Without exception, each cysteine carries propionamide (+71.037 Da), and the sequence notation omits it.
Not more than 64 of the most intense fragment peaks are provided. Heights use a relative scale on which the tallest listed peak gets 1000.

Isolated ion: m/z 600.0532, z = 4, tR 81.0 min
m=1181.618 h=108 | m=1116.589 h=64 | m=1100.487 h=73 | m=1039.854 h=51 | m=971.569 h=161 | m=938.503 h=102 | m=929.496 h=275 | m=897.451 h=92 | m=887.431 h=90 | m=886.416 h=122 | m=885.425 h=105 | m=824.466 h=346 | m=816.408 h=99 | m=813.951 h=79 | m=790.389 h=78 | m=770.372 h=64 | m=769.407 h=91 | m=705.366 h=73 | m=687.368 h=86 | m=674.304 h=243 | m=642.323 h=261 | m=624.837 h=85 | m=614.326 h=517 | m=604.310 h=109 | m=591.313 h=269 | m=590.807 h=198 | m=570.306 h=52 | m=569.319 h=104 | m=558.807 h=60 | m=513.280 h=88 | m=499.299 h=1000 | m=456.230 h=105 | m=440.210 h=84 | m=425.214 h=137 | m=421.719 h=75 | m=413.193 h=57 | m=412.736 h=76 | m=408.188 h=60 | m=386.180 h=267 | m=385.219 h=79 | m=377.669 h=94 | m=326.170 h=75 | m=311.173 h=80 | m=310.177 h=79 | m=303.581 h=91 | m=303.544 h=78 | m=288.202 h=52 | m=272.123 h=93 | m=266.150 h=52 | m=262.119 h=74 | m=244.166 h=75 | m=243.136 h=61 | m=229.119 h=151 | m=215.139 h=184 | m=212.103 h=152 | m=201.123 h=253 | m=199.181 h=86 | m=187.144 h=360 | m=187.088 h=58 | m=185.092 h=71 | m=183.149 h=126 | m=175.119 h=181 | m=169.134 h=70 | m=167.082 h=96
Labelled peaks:
  175.12 y1
  187.14 a2
  215.14 b2
  288.20 y2
  311.17 internal PNV
  326.17 internal PID
  385.22 y3-NH3
  412.74 y7 2+
  425.21 internal NPNV
  499.30 y4
  604.31 b5
  614.33 y5
  624.84 y11 2+
  790.39 b6
  824.47 y7
  938.50 y8
Rank 1: TLFNQWMNNPNVNPIDPNLR (fairly confident)
Mods: none; Chemical formula: C106H161N31O31S; Precursor mass error: +5.9 ppm; Bond coverage: 10 of 19; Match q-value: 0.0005; Source protein: Aminopeptidase N (ANPEP, P79098); Position in protein: 773-792; Taxon: Bos taurus

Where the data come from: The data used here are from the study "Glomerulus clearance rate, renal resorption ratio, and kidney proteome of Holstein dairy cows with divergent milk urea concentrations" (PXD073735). Sample organism: Bos taurus. Sample conditions: strain: German Holstein; material: kidney cortex and medulla; medium: total mixed ration, 15% crude protein. Proteins were cut into peptides with trypsin. Spectra from Q Exactive HF.